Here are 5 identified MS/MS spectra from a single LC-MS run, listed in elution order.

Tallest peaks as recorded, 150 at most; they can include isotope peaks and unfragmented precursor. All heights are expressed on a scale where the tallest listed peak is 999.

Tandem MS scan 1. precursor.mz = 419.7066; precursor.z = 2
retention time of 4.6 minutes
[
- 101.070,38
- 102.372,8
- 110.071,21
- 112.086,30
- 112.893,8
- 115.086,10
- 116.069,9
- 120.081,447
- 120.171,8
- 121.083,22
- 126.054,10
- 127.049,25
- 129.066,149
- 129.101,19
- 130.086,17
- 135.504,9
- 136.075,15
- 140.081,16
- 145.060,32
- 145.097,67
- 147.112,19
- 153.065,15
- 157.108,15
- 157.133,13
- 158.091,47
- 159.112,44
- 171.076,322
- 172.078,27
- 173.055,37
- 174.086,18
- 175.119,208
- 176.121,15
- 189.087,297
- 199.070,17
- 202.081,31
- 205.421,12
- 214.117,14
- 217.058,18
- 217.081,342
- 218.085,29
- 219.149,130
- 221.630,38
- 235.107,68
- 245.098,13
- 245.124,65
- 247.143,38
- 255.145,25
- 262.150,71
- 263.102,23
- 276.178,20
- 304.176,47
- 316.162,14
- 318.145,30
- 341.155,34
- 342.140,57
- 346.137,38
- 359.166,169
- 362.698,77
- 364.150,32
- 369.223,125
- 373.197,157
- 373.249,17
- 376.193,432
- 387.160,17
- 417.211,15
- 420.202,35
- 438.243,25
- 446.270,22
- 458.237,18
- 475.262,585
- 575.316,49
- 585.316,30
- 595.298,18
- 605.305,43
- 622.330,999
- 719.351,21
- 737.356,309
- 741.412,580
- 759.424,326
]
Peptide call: TDFVNSR
Confidence in the match: near certain
Bonds covered: 6 of 6 | Stretches of unproven order: none
Ions assigned: 112.086 [immonium R-NH3]; 120.081 [immonium F]; 121.083 [immonium F isotope]; 157.108 [y1-H2O]; 158.091 [y1-NH3]; 174.086 [NS-CO internal]; 175.119 [y1]; 176.121 [y1 isotope]; 189.087 [a2]; 199.070 [b2-H2O]; 202.081 [NS internal]; 214.117 [VN internal]; 217.081 [b2]; 218.085 [b2 isotope]; 219.149 [FV-CO internal]; 235.107 [DF-CO internal]; 245.124 [y2-NH3]; 247.143 [FV internal]; 262.150 [y2]; 263.102 [DF internal]; 346.137 [b3-H2O]; 359.166 [y3-NH3]; 364.150 [b3]; 376.193 [y3]; 458.237 [y4-NH3]; 475.262 [y4]; 605.305 [y5-NH3]; 622.330 [y5]; 719.351 [y6-H2O]; 737.356 [y6]

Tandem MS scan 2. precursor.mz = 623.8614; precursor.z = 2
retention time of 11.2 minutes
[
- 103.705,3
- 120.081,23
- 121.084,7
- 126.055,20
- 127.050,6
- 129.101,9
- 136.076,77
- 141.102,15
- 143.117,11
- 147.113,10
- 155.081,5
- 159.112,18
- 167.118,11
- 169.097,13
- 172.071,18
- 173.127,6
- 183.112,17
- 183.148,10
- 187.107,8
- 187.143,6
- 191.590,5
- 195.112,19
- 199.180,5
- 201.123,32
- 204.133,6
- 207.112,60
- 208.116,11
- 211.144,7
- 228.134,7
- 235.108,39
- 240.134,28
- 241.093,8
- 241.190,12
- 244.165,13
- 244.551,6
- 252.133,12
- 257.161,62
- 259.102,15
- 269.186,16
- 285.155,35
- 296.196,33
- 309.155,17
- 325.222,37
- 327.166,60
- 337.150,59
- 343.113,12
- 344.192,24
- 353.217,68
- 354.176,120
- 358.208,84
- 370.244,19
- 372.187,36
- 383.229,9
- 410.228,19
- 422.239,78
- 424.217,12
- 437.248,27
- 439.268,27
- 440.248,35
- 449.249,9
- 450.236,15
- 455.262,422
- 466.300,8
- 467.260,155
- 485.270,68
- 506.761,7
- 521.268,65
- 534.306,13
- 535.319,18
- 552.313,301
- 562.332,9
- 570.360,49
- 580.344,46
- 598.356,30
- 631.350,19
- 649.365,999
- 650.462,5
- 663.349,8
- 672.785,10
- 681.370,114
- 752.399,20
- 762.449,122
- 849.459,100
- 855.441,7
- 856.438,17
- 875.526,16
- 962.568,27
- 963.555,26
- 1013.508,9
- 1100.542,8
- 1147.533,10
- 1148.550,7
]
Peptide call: GGGLSLLPPPPGGK
Confidence in the match: near certain
Bonds covered: 10 of 13 | Stretches of unproven order: P11-G12
Ions assigned: 129.101 [y1-H2O]; 147.113 [y1]; 155.081 [PG internal]; 167.118 [PP-CO internal]; 172.071 [b3]; 173.127 [LS-CO internal]; 183.112 [LS-H2O internal]; 183.148 [LP-CO internal]; 187.107 [y2-NH3]; 195.112 [PP internal]; 201.123 [LS internal]; 204.133 [y2]; 211.144 [LP internal]; 228.134 [GGL internal]; 252.133 [PPG internal]; 257.161 [a4]; 285.155 [b4]; 309.155 [PPGG internal]; 344.192 [a5]; 354.176 [b5-H2O]; 358.208 [y4]; 372.187 [b5]; 455.262 [y5]; 467.260 [b6-H2O]; 485.270 [b6]; 552.313 [y6]; 570.360 [a7]; 580.344 [b7-H2O]; 598.356 [b7]; 649.365 [y7]; 762.449 [y8]; 875.526 [y9]; 962.568 [y10]

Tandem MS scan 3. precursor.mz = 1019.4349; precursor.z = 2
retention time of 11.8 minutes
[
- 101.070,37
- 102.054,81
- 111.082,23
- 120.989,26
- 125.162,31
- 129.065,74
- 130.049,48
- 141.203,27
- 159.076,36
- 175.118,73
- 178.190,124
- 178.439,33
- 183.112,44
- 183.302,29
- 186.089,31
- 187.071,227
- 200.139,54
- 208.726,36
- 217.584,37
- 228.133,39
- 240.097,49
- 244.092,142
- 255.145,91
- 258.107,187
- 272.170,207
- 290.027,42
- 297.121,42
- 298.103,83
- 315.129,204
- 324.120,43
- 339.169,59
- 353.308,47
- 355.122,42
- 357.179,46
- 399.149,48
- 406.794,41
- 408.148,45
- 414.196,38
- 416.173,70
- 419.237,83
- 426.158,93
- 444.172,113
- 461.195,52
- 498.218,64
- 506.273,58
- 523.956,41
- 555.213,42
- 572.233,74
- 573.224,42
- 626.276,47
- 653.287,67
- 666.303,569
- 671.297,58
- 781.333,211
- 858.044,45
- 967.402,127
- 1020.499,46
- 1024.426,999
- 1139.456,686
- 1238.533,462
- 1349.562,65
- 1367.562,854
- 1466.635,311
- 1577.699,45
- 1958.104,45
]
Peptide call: AGEGEQVEVDGWDC(cam)SFPR
Confidence in the match: near certain
Bonds covered: 16 of 17 | Stretches of unproven order: A1-G2
Ions assigned: 101.070 [a2]; 102.054 [immonium E]; 129.065 [b2]; 159.076 [GE-CO internal]; 175.118 [y1]; 187.071 [GE internal]; 200.139 [QV-CO internal]; 228.133 [QV internal]; 240.097 [b3-H2O]; 244.092 [GEG internal]; 255.145 [y2-NH3]; 258.107 [b3]; 272.170 [y2]; 297.121 [b4-H2O]; 315.129 [b4]; 414.196 [GEQV internal]; 416.173 [a5]; 419.237 [y3]; 426.158 [b5-H2O]; 444.172 [b5]; 506.273 [y4]; 572.233 [b6]; 653.287 [b7-H2O]; 666.303 [y5]; 671.297 [b7]; 781.333 [y6]; 967.402 [y7]; 1024.426 [y8]; 1139.456 [y9]; 1238.533 [y10]; 1349.562 [y11-H2O]; 1367.562 [y11]; 1466.635 [y12]

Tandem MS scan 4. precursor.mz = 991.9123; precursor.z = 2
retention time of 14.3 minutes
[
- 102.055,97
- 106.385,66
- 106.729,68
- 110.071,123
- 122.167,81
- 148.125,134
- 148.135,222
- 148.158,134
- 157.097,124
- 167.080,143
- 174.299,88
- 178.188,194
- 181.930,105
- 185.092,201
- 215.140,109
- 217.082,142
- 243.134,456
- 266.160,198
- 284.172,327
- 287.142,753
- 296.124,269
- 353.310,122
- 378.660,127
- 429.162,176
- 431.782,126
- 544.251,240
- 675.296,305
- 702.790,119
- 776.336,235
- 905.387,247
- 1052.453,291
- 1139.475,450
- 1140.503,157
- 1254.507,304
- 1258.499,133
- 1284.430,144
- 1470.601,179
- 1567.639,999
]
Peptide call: (ac)-MIEPSEDSFETMMEHK
Confidence in the match: near certain
Bonds covered: 11 of 15 | Stretches of unproven order: M1-I2, S5-E6, M13-E14, H15-K16
Ions assigned: 102.055 [immonium E]; 110.071 [immonium H]; 157.097 [PS-CO internal]; 167.080 [PS-H2O internal]; 185.092 [PS internal]; 215.140 [IE-CO internal]; 217.082 [SE internal]; 243.134 [IE internal]; 266.160 [y2-H2O]; 284.172 [y2]; 287.142 [b2]; 429.162 [PSED internal]; 544.251 [y4]; 675.296 [y5]; 776.336 [y6]; 905.387 [y7]; 1052.453 [y8]; 1139.475 [y9]; 1254.507 [y10]; 1470.601 [y12]; 1567.639 [y13]

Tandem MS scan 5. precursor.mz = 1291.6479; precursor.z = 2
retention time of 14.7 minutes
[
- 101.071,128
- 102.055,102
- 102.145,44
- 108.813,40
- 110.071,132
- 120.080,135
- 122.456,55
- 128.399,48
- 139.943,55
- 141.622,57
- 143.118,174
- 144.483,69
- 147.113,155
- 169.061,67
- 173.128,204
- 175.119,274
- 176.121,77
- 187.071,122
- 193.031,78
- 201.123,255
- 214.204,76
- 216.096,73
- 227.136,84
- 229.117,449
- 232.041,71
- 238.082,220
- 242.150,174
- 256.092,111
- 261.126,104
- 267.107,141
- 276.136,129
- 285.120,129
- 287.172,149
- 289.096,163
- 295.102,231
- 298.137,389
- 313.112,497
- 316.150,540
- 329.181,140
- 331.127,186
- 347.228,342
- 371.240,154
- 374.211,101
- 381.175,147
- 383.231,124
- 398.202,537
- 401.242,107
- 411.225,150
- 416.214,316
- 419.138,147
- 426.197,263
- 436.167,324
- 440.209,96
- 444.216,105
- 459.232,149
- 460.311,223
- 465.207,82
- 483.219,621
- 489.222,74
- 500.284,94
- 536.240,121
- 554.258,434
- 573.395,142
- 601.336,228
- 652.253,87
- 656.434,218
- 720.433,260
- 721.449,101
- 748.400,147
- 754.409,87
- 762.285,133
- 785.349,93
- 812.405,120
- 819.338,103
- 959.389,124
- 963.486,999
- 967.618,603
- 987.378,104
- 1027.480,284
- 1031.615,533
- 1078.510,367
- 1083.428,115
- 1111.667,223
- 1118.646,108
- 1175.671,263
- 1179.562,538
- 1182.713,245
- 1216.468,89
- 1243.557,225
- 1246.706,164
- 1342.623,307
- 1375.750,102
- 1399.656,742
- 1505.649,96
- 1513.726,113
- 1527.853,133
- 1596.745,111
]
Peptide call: VESIQC(cam)FQNTEAGSPTIM(ox)LLSLK
Confidence in the match: near certain
Bonds covered: 12 of 22 | Stretches of unproven order: V1-E2, I4-T10, P15-I17, S21-L22
Ions assigned: 101.071 [immonium Q]; 102.055 [immonium E]; 120.080 [immonium F]; 147.113 [y1]; 201.123 [a2]; 216.096 [AGS internal]; 229.117 [b2]; 298.137 [b3-H2O]; 316.150 [b3]; 329.181 [SIQ internal]; 347.228 [y3]; 374.211 [IM(ox)L internal]; 411.225 [b4-H2O]; 436.167 [QC(cam)F internal]; 460.311 [y4]; 573.395 [y5]; 656.434 [y6-CH4SO]; 720.433 [y6]; 967.618 [y9-CH4SO]; 1031.615 [y9]; 1111.667 [y11-CH4SO]; 1118.646 [y10]; 1175.671 [y11]; 1182.713 [y12-CH4SO]; 1246.706 [y12]; 1375.750 [y13]

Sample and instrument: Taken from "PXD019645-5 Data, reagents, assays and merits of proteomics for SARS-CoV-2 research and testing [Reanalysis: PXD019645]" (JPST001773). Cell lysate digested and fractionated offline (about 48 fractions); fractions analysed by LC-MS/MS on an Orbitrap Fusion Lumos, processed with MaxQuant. Digestion enzyme: trypsin. Measured on Orbitrap Fusion Lumos.